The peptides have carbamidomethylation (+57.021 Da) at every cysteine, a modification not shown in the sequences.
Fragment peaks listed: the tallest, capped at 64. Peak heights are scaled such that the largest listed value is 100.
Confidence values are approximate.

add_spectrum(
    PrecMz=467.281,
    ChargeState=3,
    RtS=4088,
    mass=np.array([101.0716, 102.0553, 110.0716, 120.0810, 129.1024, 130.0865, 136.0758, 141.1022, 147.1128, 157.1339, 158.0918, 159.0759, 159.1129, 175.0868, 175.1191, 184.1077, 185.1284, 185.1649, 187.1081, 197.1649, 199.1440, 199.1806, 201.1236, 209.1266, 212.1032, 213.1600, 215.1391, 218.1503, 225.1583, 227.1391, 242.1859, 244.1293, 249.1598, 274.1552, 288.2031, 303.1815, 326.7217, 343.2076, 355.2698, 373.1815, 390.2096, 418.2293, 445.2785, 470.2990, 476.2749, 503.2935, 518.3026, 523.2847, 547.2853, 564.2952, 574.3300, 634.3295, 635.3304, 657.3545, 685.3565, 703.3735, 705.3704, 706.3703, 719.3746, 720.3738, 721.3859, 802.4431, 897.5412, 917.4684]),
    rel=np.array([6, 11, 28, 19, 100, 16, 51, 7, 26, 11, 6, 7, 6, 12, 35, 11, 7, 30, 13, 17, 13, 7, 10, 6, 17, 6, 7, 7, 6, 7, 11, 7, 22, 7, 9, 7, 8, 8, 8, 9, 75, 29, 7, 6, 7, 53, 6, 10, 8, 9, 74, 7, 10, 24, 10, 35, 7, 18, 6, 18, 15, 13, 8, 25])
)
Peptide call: KLLKDVEALSQR (0.99)
Bonds covered: 9 of 11; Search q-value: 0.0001; Protein: Myosin-10 (Myh10, Q61879); Position in protein: 1396-1407; Species: Mus musculus; Measured neutral mass: 1398.821 Da
Assignments: 175.1191 y1; 390.2096 y3; 503.2935 y4; 574.3300 y5; 703.3735 y6; 802.4431 y7; 917.4684 y8; 523.2847 y9^2; 242.1859 b2; 355.2698 b3; 897.5412 b8; 158.0918 y1-17; 373.1815 y3-17; 685.3565 y6-18; 225.1583 b2-17; 470.2990 int. LLKD; 101.0716 Imm-Q; 102.0553 Imm-E

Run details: Sample from Mus musculus. For digestion, trypsin was used. The instrument in this experiment was Q Exactive Plus; ions were fragmented by HCD.